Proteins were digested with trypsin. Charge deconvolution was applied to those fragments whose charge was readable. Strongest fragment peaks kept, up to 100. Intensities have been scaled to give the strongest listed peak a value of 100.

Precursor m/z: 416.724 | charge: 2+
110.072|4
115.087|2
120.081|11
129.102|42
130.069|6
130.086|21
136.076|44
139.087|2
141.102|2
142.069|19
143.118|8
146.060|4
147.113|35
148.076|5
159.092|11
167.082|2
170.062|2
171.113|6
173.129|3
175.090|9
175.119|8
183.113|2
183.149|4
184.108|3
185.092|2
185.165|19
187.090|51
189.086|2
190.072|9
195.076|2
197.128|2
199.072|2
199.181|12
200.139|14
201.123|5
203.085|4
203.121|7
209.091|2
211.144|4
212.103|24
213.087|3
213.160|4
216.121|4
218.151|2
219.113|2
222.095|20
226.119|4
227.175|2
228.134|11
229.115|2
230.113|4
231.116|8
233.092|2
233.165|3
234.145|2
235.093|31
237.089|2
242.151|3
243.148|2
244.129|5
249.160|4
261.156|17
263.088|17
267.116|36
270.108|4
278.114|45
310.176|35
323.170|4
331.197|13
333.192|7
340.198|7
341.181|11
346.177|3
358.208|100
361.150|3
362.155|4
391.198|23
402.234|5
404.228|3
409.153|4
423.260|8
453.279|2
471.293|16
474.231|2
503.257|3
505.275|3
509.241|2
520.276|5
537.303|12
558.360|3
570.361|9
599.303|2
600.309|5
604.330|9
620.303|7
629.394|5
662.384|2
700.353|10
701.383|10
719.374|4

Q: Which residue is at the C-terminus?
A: Lysine, i.e. K.

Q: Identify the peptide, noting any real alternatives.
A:
- MMVLPNK (fairly confident)

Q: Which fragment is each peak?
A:
  129.102 y1-H2O
  130.086 y1-NH3
  147.113 y1
  235.093 a2
  244.129 y2-NH3
  261.156 y2
  263.088 b2
  340.198 y3-H2O
  341.181 y3-NH3
  358.208 y3
  362.155 b3
  453.279 y4-H2O
  471.293 y4
  570.361 y5